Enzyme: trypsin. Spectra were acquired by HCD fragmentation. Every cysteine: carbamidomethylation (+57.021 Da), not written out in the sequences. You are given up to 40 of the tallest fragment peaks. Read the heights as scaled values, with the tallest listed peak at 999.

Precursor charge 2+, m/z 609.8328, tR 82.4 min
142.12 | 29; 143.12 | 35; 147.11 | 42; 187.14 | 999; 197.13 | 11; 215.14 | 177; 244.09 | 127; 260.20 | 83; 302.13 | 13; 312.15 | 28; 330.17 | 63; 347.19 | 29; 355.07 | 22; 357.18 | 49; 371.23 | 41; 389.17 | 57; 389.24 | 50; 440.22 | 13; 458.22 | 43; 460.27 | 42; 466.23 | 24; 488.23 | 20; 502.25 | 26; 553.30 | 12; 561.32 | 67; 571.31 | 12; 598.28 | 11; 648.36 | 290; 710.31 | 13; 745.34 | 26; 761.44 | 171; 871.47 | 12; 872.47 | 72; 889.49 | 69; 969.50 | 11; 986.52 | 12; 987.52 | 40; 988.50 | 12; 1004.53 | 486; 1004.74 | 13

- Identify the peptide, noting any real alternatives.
  TIDQLSTAELK - 0.99

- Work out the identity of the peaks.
  147.11 y1 | 260.20 y2 | 389.24 y3 | 460.27 y4 | 561.32 y5 | 648.36 y6 | 761.44 y7 | 889.49 y8 | 1004.53 y9 | 215.14 b2 | 330.17 b3 | 458.22 b4 | 571.31 b5 | 371.23 y3-H2O | 872.47 y8-NH3 | 986.52 y9-H2O | 197.13 b2-H2O | 312.15 b3-H2O | 440.22 b4-H2O | 553.30 b5-H2O | 187.14 a2 | 244.09 internal-DQ | 302.13 internal-TAE | 357.18 internal-IDQ | 389.17 internal-STAE

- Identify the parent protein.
  2,3,4,5-tetrahydropyridine-2,6-dicarboxylate N-succinyltransferase (B9G79_10160, A0A1Z3N8W0, Bdellovibrio bacteriovorus), residues 17 to 27.

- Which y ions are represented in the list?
  y1, y2, y3, y4, y5, y6, y7, y8 and y9.

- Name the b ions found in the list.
  b2, b3, b4 and b5.